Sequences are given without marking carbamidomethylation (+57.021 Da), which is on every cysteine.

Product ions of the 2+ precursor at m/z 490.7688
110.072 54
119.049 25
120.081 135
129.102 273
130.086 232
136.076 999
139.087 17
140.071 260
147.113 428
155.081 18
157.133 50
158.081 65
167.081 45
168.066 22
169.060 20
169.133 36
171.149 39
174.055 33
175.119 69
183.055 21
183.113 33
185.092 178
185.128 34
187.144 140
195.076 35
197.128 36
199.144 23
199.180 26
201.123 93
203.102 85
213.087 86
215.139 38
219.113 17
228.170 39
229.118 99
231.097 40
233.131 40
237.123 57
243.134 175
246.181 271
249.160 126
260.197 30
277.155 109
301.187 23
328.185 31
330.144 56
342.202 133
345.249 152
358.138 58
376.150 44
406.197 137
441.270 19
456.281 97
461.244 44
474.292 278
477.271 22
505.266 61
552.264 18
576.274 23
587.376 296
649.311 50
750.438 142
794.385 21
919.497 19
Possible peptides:
1) ETYLEVVK (confident)
Chemical formula: C45H73N9O15
Calculated monoisotopic mass: 979.5226 Da
Precursor error: +0.4 ppm
Observed mass: 979.523 Da
Order not shown by the fragments: E1-T2
Peak assignments:
147.113,y(1)
246.181,y(2)
345.249,y(3)
474.292,y(4)
587.376,y(5)
750.438,y(6)
231.097,b(2)
129.102,y(1)-H2O
130.086,y(1)-NH3
228.170,y(2)-H2O
456.281,y(4)-H2O
213.087,b(2)-H2O
376.150,b(3)-H2O
203.102,a(2)
171.149,int(VV-CO)
199.144,int(VV)
201.123,int(EV-CO)
215.139,int(LE-CO)
229.118,int(EV)
243.134,int(LE)
249.160,int(YL-CO)
277.155,int(YL)
328.185,int(EVV)
342.202,int(LEV)
406.197,int(YLE)
441.270,int(LEVV)
505.266,int(YLEV)
136.076,immonium Y

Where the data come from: The study's record names Spodoptera frugiperda and Trichoplusia ni. The proteins had been digested by trypsin. Charge deconvolution was applied to those fragments whose charge was readable.